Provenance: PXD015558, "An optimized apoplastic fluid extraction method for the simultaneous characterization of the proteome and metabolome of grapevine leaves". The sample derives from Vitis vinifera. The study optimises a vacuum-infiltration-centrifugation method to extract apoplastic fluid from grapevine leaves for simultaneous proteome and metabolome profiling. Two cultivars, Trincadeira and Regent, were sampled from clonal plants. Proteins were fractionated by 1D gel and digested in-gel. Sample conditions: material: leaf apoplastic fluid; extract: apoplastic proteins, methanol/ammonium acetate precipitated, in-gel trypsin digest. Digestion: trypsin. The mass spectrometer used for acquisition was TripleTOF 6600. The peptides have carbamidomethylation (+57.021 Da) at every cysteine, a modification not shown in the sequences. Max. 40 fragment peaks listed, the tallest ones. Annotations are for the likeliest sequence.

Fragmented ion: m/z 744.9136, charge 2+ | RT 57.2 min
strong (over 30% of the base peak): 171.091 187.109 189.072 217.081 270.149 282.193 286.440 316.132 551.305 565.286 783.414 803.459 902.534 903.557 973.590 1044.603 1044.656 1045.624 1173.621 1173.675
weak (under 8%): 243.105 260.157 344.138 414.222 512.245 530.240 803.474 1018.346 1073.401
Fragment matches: y7 at 803.474; y8 at 902.534; y9 at 973.590; y10 at 1044.656; y11 at 1173.675; b2 at 217.081; internal-DVE at 344.138
Candidates, best first:
1. TDVEAAVDLTTLLK (strong)
Modifications: none | Molecular formula: C65H113N15O24 | Calculated monoisotopic mass: 1487.8083 Da | Intensity explained: 38% | Bond coverage: 6 of 13 | Order not shown by the fragments: T1-D2, D8-K14